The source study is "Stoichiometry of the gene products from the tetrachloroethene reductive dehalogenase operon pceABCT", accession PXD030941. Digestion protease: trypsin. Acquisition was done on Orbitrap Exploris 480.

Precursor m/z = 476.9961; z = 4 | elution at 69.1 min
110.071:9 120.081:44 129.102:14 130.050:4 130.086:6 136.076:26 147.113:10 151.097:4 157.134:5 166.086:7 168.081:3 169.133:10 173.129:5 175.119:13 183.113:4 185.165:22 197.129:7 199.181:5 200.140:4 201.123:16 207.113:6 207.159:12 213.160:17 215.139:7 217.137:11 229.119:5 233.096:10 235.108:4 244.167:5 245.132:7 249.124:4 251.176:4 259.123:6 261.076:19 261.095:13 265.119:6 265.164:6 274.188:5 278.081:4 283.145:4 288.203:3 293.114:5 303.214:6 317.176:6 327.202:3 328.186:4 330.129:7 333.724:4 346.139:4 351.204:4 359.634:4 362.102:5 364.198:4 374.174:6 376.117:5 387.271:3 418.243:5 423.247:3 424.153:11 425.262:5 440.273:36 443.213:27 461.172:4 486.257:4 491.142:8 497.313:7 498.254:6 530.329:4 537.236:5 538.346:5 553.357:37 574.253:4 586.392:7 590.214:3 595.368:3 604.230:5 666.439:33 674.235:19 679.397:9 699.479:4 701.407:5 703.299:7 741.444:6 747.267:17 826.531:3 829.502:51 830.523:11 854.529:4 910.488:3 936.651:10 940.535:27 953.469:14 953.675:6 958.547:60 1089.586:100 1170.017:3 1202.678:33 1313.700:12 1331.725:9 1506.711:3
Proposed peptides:
1. IVDDMELMEYLIHRK 99%
Modifications: none
Monoisotopic mass: 1903.9536 Da
Mass error: +0.9 ppm
Explained intensity: 59%
Bonds covered: 13 of 14
Neutral mass: 1903.955 Da
Peak annotations: y1 147.11 | y2 303.21 | y3 440.27 | y4 553.36 | y5 666.44 | y5++ 333.72 | y6 829.50 | y7 958.55 | y8 1089.59 | y9 1202.68 | y10 1331.73 | b2 213.16 | b3 328.19 | b4 443.21 | b5 574.25 | b6 703.30 | y1-H2O 129.10 | y1-NH3 130.09 | y3-NH3 423.25 | y7-H2O 940.54 | y10-H2O 1313.70 | a2 185.17 | int(LM-CO) 217.14 | int(LM) 245.13 | int(EY-CO) 265.12 | int(EY) 293.11 | int(VDD) 330.13 | int(DDM) 362.10 | int(MEL) 374.17 | int(DME) 376.12 | int(MEY) 424.15 | int(VDDM) 461.17 | int(DDME) 491.14 | int(LMEY) 537.24 | immonium H 110.07 | immonium Y 136.08